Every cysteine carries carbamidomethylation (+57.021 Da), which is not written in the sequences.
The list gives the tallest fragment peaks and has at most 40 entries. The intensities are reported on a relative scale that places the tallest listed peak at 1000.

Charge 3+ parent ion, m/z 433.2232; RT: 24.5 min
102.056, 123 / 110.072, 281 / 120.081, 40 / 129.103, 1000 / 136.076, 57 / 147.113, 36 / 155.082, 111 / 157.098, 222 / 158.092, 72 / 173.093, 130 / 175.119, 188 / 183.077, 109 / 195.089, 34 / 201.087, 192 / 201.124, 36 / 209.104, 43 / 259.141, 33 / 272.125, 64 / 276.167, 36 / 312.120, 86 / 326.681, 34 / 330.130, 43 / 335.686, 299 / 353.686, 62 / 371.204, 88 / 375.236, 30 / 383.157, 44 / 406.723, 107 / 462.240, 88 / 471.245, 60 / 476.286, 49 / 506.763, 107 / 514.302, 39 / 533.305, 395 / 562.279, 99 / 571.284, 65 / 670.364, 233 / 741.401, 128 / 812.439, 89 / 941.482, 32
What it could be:
#1 [Carbamyl]-IEAEAAHGTVTR (prob. 0.99)
Modified residues: carbamylation on the N-terminus | Calculated monoisotopic mass: 1296.6422 Da | Error: +4.3 ppm | Share of listed intensity explained: 92% | Cleavages seen: 11 of 11 | Protein match: Isocitrate dehydrogenase [NADP], mitochondrial (IDH2, P48735) | Taxon: Homo sapiens | Precursor neutral mass: 1296.648 Da | Residues the ladder does not order: none
What each peak is: 102.06 -> immonium E, 110.07 -> immonium H, 129.10 -> a1, 157.10 -> b1, 158.09 -> y1-NH3, 173.09 -> int. EA-CO, 175.12 -> y1, 183.08 -> int. EA-H2O, 195.09 -> int. HG, 201.09 -> int. EA, 201.12 -> int. TV, 209.10 -> int. AH, 259.14 -> y2-NH3, 272.13 -> int. AEA, 276.17 -> y2, 312.12 -> int. EAE-H2O, 326.68 -> y6-H2O++, 330.13 -> int. EAE, 335.69 -> y6++, 371.20 -> y7++, 375.24 -> y3, 406.72 -> y8++, 462.24 -> y9-H2O++, 471.25 -> y9++, 476.29 -> y4, 506.76 -> y10++, 533.31 -> y5, 562.28 -> b11++, 571.28 -> y11++, 670.36 -> y6, 741.40 -> y7, 812.44 -> y8, 941.48 -> y9

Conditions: The sample analysed here came from Homo sapiens. Sample details: method: Q Exactive, LC-MS/MS. Fragmentation = HCD.